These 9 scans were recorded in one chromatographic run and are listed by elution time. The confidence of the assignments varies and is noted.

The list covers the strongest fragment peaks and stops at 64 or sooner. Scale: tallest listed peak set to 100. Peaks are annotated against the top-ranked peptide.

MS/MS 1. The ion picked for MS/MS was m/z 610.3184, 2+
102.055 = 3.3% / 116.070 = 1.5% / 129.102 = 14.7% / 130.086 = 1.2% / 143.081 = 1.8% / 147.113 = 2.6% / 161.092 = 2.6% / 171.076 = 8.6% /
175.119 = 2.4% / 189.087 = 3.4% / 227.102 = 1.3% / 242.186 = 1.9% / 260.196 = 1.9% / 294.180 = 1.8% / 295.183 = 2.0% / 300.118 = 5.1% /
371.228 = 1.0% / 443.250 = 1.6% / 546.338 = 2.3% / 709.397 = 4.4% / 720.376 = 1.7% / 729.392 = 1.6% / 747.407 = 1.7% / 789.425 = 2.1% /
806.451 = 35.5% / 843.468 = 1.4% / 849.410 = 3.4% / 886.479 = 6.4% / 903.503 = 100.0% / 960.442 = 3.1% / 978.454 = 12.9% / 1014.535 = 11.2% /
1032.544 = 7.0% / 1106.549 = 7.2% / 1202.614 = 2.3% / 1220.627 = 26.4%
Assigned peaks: 147.113 is y1 +K | 260.196 is y2 +L | 720.376 is y6 | 849.410 is y7 +E | 978.454 is y8 +E | 1106.549 is y9 +K | 242.186 is b2 +LK | 371.228 is b3 +E | 960.442 is b8 | 129.102 is y1-H2O | 130.086 is y1-NH3 | 102.055 is immonium E
Hits: {"LKEENC[Carbamidomethyl]SVLK": 0.90}

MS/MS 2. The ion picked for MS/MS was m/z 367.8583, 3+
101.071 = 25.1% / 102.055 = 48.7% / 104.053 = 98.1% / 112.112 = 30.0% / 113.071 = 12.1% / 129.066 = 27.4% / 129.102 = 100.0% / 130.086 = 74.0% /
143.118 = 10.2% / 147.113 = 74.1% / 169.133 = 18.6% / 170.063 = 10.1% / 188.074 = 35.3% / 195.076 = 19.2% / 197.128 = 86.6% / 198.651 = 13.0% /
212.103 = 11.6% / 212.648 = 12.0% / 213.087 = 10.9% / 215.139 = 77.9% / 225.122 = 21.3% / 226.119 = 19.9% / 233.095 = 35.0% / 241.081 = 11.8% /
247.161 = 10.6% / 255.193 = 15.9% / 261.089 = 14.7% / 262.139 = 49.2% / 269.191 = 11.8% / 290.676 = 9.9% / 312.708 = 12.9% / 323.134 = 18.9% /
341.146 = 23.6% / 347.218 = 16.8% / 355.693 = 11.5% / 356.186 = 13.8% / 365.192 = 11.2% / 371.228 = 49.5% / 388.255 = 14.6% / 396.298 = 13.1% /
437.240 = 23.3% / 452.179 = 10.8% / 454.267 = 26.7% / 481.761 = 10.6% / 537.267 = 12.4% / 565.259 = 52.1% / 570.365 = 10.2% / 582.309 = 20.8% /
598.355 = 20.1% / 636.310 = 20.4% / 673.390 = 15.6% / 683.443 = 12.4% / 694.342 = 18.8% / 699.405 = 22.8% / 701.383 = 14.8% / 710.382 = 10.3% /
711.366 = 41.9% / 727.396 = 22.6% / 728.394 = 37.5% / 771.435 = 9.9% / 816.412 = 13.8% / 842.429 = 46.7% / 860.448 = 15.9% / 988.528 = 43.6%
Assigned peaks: no assignments
Hits: unknown

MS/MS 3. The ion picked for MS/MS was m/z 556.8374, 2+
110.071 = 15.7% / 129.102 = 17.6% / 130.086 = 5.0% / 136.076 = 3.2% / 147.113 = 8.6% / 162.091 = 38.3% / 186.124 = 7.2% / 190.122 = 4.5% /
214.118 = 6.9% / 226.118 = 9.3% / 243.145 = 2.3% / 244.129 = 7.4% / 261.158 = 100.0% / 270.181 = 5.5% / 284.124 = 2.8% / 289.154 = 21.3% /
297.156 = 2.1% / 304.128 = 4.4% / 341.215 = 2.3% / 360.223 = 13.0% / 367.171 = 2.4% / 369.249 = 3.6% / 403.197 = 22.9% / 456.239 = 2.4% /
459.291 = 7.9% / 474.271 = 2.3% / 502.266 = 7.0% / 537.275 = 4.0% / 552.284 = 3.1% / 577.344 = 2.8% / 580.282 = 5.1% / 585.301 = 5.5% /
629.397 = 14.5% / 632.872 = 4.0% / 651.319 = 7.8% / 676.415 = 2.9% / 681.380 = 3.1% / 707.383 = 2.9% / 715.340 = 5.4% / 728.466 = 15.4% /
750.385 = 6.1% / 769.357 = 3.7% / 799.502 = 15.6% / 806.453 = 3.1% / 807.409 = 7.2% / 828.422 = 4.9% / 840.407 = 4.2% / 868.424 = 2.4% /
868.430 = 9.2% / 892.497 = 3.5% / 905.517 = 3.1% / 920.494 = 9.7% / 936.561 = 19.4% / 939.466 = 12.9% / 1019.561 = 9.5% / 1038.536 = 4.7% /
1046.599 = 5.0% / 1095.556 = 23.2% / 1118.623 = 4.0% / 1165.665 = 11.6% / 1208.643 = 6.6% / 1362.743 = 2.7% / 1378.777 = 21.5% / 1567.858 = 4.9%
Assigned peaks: no assignments
Hits: none found

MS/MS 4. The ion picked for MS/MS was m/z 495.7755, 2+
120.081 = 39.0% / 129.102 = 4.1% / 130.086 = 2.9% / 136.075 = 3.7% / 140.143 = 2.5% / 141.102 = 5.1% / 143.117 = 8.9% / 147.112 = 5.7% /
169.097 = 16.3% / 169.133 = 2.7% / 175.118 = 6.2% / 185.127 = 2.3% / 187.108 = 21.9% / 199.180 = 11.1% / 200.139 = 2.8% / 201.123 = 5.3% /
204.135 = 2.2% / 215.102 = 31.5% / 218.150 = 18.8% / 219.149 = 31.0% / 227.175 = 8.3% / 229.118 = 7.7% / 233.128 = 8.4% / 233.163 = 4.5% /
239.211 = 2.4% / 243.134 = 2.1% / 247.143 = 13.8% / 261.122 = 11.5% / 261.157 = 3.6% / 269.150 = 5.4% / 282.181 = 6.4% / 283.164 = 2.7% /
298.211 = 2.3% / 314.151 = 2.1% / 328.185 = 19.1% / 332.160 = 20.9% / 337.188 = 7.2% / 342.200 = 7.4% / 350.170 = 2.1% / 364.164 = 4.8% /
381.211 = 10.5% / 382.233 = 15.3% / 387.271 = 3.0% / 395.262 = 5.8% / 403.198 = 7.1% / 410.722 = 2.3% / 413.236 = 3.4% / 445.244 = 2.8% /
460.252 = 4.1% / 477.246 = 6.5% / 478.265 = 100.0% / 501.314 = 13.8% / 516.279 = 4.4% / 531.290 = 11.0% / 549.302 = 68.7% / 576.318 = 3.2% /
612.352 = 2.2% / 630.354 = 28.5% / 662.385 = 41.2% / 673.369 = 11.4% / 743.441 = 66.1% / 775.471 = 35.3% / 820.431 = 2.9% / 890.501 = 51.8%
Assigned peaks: no assignments
Hits: not identified

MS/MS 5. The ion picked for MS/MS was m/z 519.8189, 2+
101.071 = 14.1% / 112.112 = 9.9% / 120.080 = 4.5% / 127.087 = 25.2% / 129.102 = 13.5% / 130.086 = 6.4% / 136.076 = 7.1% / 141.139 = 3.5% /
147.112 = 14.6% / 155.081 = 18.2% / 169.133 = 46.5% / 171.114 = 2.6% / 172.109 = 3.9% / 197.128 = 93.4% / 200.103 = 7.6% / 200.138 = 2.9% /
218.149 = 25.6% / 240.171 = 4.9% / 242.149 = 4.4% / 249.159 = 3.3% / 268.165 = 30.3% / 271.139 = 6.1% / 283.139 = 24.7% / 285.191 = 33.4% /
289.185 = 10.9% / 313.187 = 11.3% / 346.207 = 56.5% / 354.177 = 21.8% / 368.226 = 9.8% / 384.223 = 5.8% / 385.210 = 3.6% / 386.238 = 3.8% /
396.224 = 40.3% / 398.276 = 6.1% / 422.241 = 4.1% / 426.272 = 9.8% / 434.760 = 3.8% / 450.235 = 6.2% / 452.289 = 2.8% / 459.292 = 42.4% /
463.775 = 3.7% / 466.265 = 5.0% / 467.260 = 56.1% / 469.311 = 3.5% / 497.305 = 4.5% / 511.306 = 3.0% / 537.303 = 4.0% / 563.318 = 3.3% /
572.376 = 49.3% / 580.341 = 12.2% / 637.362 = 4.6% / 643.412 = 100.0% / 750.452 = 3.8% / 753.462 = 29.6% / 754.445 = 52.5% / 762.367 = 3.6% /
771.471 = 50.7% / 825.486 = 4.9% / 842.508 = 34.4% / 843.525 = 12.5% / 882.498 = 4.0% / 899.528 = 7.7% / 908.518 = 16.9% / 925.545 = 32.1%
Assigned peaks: 147.112 is y1 +K | 643.412 is y6 | 771.471 is y8 +AG | 386.238 is y8++ | 434.760 is y9++ +P | 925.545 is y10 +G | 171.114 is b2 +IG | 268.165 is b3 +P | 396.224 is b5 +AG | 129.102 is y1-H2O | 130.086 is y1-NH3 | 469.311 is y4-H2O | 754.445 is y8-NH3 | 908.518 is y10-NH3 | 240.171 is a3 | 368.226 is a5 | 511.306 is p-NH3++ | 283.139 is internal GPAG | 101.071 is immonium Q
Hits: {"IGPAGGVQLVK": 0.60}

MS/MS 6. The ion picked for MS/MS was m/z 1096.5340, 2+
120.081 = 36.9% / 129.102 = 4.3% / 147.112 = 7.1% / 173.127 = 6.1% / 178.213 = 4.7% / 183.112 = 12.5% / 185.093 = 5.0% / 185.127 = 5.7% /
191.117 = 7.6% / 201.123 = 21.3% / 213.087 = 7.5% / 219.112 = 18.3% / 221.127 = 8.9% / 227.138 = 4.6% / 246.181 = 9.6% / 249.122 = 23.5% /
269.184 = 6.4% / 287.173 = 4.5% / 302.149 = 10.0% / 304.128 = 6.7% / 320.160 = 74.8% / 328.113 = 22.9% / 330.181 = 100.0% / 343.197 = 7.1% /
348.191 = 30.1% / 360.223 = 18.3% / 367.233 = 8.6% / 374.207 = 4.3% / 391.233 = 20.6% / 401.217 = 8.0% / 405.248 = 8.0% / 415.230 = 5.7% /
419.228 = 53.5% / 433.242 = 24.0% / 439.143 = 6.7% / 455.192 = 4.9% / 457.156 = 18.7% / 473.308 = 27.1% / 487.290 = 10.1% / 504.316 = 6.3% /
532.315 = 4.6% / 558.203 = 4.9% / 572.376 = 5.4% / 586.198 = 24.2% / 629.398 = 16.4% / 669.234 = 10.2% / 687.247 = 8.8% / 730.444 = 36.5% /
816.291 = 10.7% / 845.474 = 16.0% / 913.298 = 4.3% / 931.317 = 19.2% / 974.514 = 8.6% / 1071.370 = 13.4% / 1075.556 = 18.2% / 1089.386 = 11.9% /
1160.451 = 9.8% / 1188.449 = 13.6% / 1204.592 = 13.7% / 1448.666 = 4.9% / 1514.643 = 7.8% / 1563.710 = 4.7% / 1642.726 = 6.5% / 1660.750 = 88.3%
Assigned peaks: no assignments
Hits: unassigned

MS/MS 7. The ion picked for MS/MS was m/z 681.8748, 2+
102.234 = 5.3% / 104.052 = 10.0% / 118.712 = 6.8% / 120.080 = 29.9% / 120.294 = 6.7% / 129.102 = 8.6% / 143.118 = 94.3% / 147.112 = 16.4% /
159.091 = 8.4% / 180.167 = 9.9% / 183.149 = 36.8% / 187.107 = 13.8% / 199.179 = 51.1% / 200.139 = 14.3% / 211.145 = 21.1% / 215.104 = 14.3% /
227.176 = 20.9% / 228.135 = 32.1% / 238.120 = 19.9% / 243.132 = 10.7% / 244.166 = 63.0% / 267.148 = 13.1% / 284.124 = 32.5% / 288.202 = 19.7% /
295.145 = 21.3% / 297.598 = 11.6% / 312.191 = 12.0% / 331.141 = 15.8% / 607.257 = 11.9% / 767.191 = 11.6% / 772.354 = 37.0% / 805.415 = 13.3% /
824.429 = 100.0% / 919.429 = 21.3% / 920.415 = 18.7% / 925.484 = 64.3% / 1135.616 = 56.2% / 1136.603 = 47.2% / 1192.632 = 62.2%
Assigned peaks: no assignments
Hits: unassigned

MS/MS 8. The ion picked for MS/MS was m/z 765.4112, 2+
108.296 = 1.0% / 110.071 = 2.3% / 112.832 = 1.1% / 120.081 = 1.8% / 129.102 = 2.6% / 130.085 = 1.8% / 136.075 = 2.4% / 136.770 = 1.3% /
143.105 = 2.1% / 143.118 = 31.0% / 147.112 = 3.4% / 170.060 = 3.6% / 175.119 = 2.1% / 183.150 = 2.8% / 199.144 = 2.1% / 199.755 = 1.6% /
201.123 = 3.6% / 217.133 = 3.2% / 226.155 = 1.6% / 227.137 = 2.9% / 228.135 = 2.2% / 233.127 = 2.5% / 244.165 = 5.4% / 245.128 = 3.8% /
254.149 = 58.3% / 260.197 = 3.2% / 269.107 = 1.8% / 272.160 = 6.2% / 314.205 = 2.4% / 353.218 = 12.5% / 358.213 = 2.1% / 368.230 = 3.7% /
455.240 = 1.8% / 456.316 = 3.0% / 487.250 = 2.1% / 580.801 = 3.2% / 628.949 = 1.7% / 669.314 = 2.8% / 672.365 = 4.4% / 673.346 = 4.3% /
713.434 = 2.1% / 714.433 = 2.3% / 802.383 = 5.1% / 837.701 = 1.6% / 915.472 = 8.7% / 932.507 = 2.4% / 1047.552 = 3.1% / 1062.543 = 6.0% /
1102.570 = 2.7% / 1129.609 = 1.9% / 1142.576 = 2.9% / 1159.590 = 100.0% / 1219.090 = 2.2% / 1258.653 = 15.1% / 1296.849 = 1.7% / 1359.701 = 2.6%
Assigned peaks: no assignments
Hits: not identified

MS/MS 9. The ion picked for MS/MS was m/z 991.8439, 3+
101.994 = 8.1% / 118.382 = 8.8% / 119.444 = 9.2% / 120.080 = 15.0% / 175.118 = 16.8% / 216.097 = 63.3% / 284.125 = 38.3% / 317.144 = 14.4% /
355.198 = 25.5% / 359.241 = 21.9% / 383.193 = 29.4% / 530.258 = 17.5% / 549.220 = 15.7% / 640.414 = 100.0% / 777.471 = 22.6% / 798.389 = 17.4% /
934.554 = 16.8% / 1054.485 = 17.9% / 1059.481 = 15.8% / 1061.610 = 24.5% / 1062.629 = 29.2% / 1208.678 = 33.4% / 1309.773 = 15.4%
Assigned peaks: 175.118 is y1 +R | 359.241 is y3 +AL | 640.414 is y6 +PAI | 777.471 is y7 +H | 1061.610 is y11 | 1208.678 is y12 +F | 216.097 is b2 +TN | 317.144 is b3 +T | 284.125 is internal PAD | 383.193 is internal PADV | 530.258 is internal PADVF | 120.080 is immonium F
Hits: {"TNTPADVFIVFTDNETFAGGVHPAIALR": 0.90}

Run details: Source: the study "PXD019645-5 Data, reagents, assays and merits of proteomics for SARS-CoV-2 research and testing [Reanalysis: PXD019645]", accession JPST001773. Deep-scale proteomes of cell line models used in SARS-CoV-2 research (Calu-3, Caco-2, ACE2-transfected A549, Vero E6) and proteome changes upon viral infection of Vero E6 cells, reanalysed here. Proteolysis: trypsin. Tandem mass spectra were obtained on Orbitrap Fusion Lumos.